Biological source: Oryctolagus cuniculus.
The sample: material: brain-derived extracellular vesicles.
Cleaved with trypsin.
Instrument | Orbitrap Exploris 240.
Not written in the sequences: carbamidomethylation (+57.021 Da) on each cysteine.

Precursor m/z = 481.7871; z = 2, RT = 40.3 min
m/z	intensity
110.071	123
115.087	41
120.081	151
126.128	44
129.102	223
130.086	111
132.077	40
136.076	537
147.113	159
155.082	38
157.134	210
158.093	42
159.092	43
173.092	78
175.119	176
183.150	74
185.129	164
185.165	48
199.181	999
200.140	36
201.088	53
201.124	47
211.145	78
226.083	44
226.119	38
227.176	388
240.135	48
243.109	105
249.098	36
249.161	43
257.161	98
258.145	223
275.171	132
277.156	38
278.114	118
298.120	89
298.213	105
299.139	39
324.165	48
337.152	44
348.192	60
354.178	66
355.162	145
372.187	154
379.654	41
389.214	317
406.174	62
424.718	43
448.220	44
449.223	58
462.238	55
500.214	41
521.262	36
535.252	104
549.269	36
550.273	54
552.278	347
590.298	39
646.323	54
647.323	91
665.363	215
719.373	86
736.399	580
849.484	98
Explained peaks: y1+ +K at 147.113; y2+ +Q at 275.171; y3+ +N at 389.214; y4+ +Y at 552.278; y5+ +L at 665.363; y6+ +A at 736.399; y7+ +L at 849.484; b2+ +LL at 227.176; b3+ +A at 298.213; y1-H2O+ at 129.102; y1-NH3+ at 130.086; y2-H2O+ at 257.161; y2-NH3+ at 258.145; y3-NH3+ at 372.187; y4-NH3+ at 535.252; y6-NH3+ at 719.373; a2+ at 199.181; LA-CO internal at 157.134; LA internal at 185.129; NQ internal at 243.109; LY-CO internal at 249.161; LY internal at 277.156; YN internal at 278.114; ALY internal at 348.192; YNQ internal at 406.174; ALYN internal at 462.238; imm(Y) at 136.076
Ranked matches:
1. LLALYNQK [0.99]
Modified residues: none
Chemical formula: C45H75N11O12
Calculated monoisotopic mass: 961.5597 Da
Precursor mass error: -0.0 ppm
Share of listed intensity explained: 72%
Bond coverage: 7 of 7
Protein match: Vesicle amine transport 1 like (VAT1L, A0A5F9CT56)
Residues: 338-345
Residues the ladder does not order: none